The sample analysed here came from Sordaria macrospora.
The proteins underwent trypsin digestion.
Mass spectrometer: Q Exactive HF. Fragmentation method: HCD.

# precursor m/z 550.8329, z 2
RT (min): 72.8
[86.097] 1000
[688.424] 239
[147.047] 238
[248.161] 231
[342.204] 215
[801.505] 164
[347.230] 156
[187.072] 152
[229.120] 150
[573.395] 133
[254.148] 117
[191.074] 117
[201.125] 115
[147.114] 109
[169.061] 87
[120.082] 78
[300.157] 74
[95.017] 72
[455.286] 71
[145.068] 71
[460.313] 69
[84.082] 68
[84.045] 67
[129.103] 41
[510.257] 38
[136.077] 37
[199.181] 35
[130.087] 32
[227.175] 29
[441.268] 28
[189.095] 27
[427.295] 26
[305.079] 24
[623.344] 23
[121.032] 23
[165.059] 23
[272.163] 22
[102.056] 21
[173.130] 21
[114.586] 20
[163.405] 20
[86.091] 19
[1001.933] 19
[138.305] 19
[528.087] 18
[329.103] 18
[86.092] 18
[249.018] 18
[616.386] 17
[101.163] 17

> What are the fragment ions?
147.114 y1 +K; 248.161 y2 +T; 347.230 y3 +V; 460.313 y4 +L; 573.395 y5 +L; 688.424 y6 +D; 801.505 y7 +L; 187.072 b2 +EG; 300.157 b3 +I; 129.103 y1-H2O; 130.087 y1-NH3; 169.061 b2-H2O; 510.257 b5-H2O; 623.344 b6-H2O; 102.056 a1; 272.163 a3; 173.130 int VT-CO; 199.181 int IL-CO; 201.125 int VT; 227.175 int IL; 229.120 int LD; 342.204 int ILD; 427.295 int LLVT; 441.268 int DLLV; 455.286 int ILDL; 84.045 Imm-E-H2O; 84.082 Imm-K-NH3; 86.097 Imm-L/I

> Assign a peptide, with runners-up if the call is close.
EGILDLLVTK (0.99)

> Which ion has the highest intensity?
The ion at m/z 86.097 is Imm-L/I, corresponding to the immonium ion of leucine or isoleucine.

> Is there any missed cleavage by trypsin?
No missed cleavages.

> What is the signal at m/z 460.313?
The ion at m/z 460.313 is y4, corresponding to the last 4 residues (LVTK), charge 1+.

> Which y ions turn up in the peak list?
y1, y2, y3, y4, y5, y6 and y7.